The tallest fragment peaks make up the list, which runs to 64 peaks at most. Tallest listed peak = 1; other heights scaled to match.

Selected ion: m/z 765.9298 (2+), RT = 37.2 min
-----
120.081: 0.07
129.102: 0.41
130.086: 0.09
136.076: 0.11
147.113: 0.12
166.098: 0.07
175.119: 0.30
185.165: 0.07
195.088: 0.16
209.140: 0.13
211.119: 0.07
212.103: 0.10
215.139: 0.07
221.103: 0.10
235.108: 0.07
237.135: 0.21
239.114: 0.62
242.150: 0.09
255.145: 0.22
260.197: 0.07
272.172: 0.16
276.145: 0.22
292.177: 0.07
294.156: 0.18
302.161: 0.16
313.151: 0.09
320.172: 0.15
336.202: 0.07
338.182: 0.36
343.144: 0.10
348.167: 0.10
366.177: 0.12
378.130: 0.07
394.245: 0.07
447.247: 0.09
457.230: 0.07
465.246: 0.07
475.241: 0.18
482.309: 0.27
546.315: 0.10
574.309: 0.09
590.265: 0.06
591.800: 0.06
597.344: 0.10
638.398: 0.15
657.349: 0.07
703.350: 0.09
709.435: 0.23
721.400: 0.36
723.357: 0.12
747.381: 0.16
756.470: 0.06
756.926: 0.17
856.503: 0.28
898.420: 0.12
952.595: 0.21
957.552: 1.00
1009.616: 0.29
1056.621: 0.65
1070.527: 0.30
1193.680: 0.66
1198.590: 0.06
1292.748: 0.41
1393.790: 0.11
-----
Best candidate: HTVHVTFAGVPIPR (very strong, 99%)
Modified residues: none | Chemical formula: C71H111N21O17 | Theoretical neutral mass: 1529.8467 Da | Mass error: -1.1 ppm | Share of listed intensity explained: 61% | Protein: Filamin-A (FLNA, P21333) | Organism: Homo sapiens | Neutral mass: 1529.845 Da
Annotated peaks:
| m/z | ion |
|---|---|
| 120.08 | imm(F) |
| 175.12 | y1 |
| 209.14 | internal VH-28 |
| 211.12 | a2 |
| 221.10 | b2-18 |
| 237.14 | internal VH |
| 239.11 | b2 |
| 255.15 | y2-17 |
| 272.17 | y2 |
| 320.17 | b3-18 |
| 336.20 | internal VHV |
| 338.18 | b3 |
| 447.25 | a4 |
| 457.23 | b4-18 |
| 475.24 | b4 |
| 482.31 | y4 |
| 546.32 | a5 |
| 574.31 | b5 |
| 597.34 | y11^2+ |
| 638.40 | y6 |
| 657.35 | b6-18 |
| 709.44 | y7 |
| 756.93 | precursor-18^2+ |
| 856.50 | y8 |
| 957.55 | y9 |
| 1056.62 | y10 |
| 1193.68 | y11 |
| 1292.75 | y12 |
| 1393.79 | y13 |

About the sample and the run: The sample was obtained from Homo sapiens. Frag. method: HCD.